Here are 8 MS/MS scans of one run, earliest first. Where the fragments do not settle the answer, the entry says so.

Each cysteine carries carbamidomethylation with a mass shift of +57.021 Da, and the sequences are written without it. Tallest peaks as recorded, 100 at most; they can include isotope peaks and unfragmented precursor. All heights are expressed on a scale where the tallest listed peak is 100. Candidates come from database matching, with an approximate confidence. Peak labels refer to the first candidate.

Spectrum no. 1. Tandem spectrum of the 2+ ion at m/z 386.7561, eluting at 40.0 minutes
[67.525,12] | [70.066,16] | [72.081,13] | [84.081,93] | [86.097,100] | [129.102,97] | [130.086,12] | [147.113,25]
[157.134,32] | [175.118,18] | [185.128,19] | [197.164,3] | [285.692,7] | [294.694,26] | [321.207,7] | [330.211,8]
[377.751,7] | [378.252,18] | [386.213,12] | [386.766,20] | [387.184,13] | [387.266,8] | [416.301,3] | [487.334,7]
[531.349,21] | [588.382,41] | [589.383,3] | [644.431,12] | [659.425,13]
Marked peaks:
y1 +K 147.113
y3 +RL 416.301
y4 +A 487.334
y5 +T 588.382
y5^2 294.694
y6 +A 659.425
y6^2 330.211
b2 +LA 185.128
y1-18 129.102
y1-17 130.086
y5-18^2 285.692
y6-18^2 321.207
a2 157.134
parent-18^2 377.751
immonium K-17 84.081
immonium L/I 86.097
y5+i 589.383
Call: LATARLK
Chance of being right: 50%
Not ruled out: IATARLK, probability 50%
These differ only by I and L, which have the same mass.
Neutral mass: 771.498 Da

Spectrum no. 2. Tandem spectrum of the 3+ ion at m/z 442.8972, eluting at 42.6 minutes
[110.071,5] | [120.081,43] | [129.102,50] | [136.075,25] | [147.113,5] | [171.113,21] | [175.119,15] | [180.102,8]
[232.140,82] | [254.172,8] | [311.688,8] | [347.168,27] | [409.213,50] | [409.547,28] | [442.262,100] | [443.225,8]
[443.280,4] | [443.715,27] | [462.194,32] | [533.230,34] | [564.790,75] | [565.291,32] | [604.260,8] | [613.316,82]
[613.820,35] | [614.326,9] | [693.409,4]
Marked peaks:
y1 +R 175.119
y2 +G 232.140
y3 +D 347.168
y4 +D 462.194
y5 +A 533.230
y11^2 564.790
y12^2 +P 613.316
b4-17 409.213
a2 171.113
y11^2+i 565.291
y12^2+i 613.820
y12^2+2i 614.326
Call: TPARPLSAADDGR
Chance of being right: 99%
Modified residues: none
Calculated mass: 1325.6688 Da
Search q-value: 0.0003
Neutral mass: 1325.670 Da
Order taken from the database: A3-A8

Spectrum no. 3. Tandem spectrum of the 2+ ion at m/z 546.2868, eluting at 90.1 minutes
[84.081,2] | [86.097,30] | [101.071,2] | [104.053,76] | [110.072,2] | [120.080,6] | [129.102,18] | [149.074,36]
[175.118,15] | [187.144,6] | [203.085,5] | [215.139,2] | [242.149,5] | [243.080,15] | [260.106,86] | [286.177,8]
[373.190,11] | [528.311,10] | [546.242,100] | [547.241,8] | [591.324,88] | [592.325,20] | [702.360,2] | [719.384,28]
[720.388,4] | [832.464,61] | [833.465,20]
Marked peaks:
y1 +R 175.118
y5 591.324
y6 +Q 719.384
y7 +I 832.464
b2 +MQ 260.106
b3 +I 373.190
y6-17 702.360
b2-17 243.080
int(QI) 242.149
immonium L/I 86.097
immonium Q 101.071
immonium M 104.053
y5+i 592.325
y6+i 720.388
y7+i 833.465
Call: MQIQPGVYR
Chance of being right: 99%
Modified residues: none
Calculated mass: 1090.5593 Da
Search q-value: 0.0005
Neutral mass: 1090.559 Da
Order taken from the database: M1-Q2, P5-Y8

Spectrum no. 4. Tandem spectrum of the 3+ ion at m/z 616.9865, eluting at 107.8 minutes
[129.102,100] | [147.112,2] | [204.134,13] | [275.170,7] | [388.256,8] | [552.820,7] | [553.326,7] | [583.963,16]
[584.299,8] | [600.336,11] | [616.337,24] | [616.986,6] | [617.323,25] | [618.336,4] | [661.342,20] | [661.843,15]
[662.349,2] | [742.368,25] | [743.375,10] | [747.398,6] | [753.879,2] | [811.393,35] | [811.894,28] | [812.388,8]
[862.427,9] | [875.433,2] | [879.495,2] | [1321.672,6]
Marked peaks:
y1 +K 147.112
y2 +G 204.134
y3 +A 275.170
y4 +L 388.256
y6 +PD 600.336
y7 +F 747.398
y8 +D 862.427
y12 1321.672
y12^2 661.342
y14^2 +GQ 753.879
y15^2 +D 811.393
y16^2 +K 875.433
y16^3 583.963
y1-18 129.102
parent^3 616.986
y16^3+i 584.299
y12^2+i 661.843
y12^2+2i 662.349
y15^2+i 811.894
y15^2+2i 812.388
Call: VKDGQPAYKDFPDLAGK
Chance of being right: 99%
Modified residues: none
Calculated mass: 1847.9418 Da
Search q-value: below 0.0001
Neutral mass: 1847.938 Da
Order taken from the database: G4-Q5, P6-K9, P12-D13

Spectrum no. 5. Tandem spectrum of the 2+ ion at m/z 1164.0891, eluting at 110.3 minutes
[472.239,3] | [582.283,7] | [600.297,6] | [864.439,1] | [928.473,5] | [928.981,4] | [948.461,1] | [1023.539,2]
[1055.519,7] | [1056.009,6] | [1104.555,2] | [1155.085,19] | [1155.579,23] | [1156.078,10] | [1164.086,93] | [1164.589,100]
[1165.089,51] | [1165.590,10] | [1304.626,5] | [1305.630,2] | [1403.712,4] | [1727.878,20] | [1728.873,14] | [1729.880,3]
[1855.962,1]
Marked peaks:
y9 948.461
y11 +GV 1104.555
y13 +AE 1304.626
y14 +V 1403.712
y17 +PQV 1727.878
y17^2 864.439
y19 +GA 1855.962
y19^2 928.473
b4 472.239
b6 +GA 600.297
b10 1023.539
b21^2 1055.519
b6-18 582.283
parent-18^2 1155.085
parent^2 1164.086
y19^2+i 928.981
parent-18^2+i 1155.579
parent-18^2+2i 1156.078
parent^2+i 1164.589
parent^2+2i 1165.089
parent^2+3i 1165.590
y13+i 1305.630
y17+i 1728.873
y17+2i 1729.880
Call: EKVDGAPQVVAEGVSKEAAEDAK
Chance of being right: 90%
Modified residues: none
Calculated mass: 2326.1652 Da
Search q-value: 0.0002
Neutral mass: 2326.164 Da
Order taken from the database: E1-D4, G5-A6, P7-V9, A11-E12, G13-V14, S15-D21, A22-K23

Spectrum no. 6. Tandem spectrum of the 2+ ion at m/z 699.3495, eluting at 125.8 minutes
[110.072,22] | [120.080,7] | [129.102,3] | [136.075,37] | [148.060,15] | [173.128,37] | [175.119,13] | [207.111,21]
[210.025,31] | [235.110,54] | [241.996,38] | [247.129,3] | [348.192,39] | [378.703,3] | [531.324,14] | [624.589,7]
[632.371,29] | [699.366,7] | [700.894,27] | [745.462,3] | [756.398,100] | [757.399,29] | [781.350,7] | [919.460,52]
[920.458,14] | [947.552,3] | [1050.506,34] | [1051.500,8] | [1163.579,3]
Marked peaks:
y1 +R 175.119
y6 756.398
y6^2 378.703
y7 +Y 919.460
y8 +M 1050.506
y9 +L 1163.579
b2 +YA 235.110
b3 +L 348.192
a2 207.111
immonium Y 136.075
y6+i 757.399
y7+i 920.458
y8+i 1051.500
Call: YALMYPQQVER
Chance of being right: 99%
Modified residues: none
Calculated mass: 1396.6809 Da
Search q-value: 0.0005
Neutral mass: 1396.684 Da
Order taken from the database: Y1-A2, P6-E10

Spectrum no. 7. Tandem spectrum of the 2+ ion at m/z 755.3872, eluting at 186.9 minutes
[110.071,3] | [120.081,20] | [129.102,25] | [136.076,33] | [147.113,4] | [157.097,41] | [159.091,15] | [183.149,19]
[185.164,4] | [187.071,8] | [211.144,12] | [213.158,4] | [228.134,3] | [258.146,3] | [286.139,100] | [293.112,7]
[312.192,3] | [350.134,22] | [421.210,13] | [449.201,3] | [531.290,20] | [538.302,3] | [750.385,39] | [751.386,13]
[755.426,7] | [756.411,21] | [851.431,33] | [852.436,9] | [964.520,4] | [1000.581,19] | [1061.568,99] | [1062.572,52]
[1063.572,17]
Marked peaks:
y1 +K 147.113
y4 +FML 538.302
y6 +PD 750.385
y7 +T 851.431
y8 +I 964.520
y9 +P 1061.568
y9^2 531.290
b2 +VG 157.097
b3 +E 286.139
b4 +Y 449.201
a2 129.102
a3 258.146
a4 421.210
int(PI-28) 183.149
int(GE) 187.071
int(PI) 211.144
int(EY) 293.112
int(PIT) 312.192
int(GEY) 350.134
immonium F 120.081
immonium Y 136.076
y6+i 751.386
y7+i 852.436
y9+i 1062.572
y9+2i 1063.572
Call: VGEYPITPDFMLK
Chance of being right: 99%
Modified residues: none
Calculated mass: 1508.7585 Da
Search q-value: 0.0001
Neutral mass: 1508.760 Da
Order taken from the database: V1-G2, P8-D9, F10-L12

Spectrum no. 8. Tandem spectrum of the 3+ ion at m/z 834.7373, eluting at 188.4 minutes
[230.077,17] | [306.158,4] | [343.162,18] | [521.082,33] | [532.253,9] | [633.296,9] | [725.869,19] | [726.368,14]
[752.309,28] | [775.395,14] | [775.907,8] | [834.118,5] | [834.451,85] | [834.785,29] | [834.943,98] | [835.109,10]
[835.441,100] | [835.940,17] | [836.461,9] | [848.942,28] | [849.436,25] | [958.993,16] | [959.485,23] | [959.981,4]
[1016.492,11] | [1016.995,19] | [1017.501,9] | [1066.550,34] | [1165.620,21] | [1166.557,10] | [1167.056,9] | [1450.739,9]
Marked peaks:
y2 +MR 306.158
y4 +PE 532.253
y5 +T 633.296
y13 1450.739
y13^2 725.869
y14^2 +V 775.395
y15^2 +F 848.942
y17^2 +GY 958.993
y18^2 +D 1016.492
y21^2 +GNE 1166.557
y13^2+i 726.368
y15^2+i 849.436
y18^2+i 1016.995
y18^2+2i 1017.501
y21^2+i 1167.056
Call: VAGNEDGYFVGGTLFDKVTPEMR
Chance of being right: 90%
Modified residues: none
Calculated mass: 2501.1897 Da
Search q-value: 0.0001
Neutral mass: 2501.190 Da
Order taken from the database: V1-A2, G3-E5, G7-Y8, G11-V18, P20-E21, M22-R23

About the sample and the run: Organism(s): Pseudomonas putida KT2440. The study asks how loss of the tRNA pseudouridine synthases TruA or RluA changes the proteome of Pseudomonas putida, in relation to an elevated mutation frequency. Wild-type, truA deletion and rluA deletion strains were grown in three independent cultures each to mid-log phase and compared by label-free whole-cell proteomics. Conditions of this sample: strain: PaW85 (KT2440 isogenic); material: whole cells; genotype: wild type; medium: M9 glucose + casamino acids; time: mid-log phase. Protease: trypsin. The peptides were measured on LTQ Orbitrap XL.